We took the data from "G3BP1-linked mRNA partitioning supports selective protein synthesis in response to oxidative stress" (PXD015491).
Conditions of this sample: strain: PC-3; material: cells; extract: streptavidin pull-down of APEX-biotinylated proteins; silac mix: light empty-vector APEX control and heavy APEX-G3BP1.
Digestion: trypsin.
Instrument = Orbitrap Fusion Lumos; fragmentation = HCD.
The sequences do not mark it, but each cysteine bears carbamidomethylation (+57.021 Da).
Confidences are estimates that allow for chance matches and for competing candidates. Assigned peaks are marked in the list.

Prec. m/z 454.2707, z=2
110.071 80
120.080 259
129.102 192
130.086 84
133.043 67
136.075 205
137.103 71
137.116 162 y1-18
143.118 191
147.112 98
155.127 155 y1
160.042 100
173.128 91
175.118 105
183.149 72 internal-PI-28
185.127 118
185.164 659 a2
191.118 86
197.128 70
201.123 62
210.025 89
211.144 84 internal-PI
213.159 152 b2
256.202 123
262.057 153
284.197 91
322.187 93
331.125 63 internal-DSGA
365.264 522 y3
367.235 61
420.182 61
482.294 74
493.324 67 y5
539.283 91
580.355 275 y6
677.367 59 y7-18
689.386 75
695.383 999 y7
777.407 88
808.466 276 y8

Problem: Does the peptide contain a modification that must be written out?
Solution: Yes: a heavy SILAC label on K9.

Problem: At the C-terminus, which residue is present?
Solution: Lysine, symbol K.

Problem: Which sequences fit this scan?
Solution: VLDSGAPIK(+8.01) (confident)

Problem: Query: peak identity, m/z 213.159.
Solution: m/z 213.159: b2, the first 2 residues (VL), charge 1+.

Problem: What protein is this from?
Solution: ATP synthase F(1) complex subunit beta, mitochondrial (ATP5F1B, P06576), residues 125 to 133.